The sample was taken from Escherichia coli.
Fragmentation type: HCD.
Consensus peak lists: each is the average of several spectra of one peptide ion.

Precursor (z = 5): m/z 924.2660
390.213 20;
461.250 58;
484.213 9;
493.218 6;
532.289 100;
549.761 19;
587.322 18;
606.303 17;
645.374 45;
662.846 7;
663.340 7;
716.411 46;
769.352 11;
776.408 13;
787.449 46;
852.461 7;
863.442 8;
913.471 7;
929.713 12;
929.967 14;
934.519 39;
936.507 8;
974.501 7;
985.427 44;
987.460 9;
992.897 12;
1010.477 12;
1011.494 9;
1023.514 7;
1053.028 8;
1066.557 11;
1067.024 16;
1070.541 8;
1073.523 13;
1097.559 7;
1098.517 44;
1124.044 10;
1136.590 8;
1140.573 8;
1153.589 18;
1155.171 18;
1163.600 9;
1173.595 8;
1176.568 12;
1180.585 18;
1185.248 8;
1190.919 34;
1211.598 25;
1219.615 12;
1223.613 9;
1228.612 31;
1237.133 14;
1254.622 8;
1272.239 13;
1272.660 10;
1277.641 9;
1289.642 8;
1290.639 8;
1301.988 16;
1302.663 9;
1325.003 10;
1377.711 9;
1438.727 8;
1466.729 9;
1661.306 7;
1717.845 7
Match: HINTTSDSEILLNIFASELDNFRHYPLEADNIFAAIAATNR - 0.90
PTMs: none
Monoisotopic mass: 4616.2936 Da
Cleavages seen: 15 of 40
Protein match: Amidophosphoribosyltransferase (purF, P0AG16)
Annotated peaks:
532.289: y5
461.250: y4
716.411: y7
787.449: y8
645.374: y6
985.427: b9
1098.517: b10
934.519: y9
1190.919: b31^3+
1228.612: b32^3+
1211.598: b11
390.213: y3
549.761: b10^2+
606.303: b11^2+
776.408: b14^2+
769.352: b7
1325.003: b35^3+
1277.641: b33^3+
484.213: b9-18^2+
1136.590: y20-18^2+
1438.727: b13
662.846: b12^2+
663.340: b12^2+ M+1
493.218: b9^2+